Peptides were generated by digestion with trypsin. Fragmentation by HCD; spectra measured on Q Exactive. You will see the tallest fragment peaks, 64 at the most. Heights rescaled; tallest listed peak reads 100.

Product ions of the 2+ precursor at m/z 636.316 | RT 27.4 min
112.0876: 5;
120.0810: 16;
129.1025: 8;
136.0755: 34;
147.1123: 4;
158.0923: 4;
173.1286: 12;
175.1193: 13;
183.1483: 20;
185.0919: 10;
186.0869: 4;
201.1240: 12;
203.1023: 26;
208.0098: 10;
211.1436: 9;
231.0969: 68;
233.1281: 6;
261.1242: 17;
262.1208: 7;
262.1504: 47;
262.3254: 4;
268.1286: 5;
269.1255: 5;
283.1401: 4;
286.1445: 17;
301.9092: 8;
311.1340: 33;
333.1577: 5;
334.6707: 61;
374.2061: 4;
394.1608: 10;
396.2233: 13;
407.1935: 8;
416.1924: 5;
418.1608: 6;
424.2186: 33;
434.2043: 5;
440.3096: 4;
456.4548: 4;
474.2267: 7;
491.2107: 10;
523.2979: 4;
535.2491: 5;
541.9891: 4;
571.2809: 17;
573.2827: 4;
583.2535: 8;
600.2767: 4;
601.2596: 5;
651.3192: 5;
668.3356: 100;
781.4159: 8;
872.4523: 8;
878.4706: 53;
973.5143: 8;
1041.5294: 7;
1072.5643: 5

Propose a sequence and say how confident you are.
TEYPLPPPDSR - 0.99

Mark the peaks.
[(175.1193, "y1"), (262.1504, "y2"), (474.2267, "y4"), (571.2809, "y5"), (286.1445, "y5²⁺"), (668.3356, "y6"), (334.6707, "y6²⁺"), (781.4159, "y7"), (878.4706, "y8"), (1041.5294, "y9"), (231.0969, "b2"), (394.1608, "b3"), (491.2107, "b4"), (158.0923, "y1-NH3"), (203.1023, "a2"), (183.1483, "internal-PL-CO"), (211.1436, "internal-PL"), (233.1281, "internal-YP-CO"), (261.1242, "internal-YP"), (374.2061, "internal-YPL"), (407.1935, "internal-PPPD"), (112.0876, "imm R-NH3"), (136.0755, "imm Y")]

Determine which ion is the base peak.
The ion y6 accounts for m/z 668.3356: the last 6 residues (PPPDSR), charge 1+.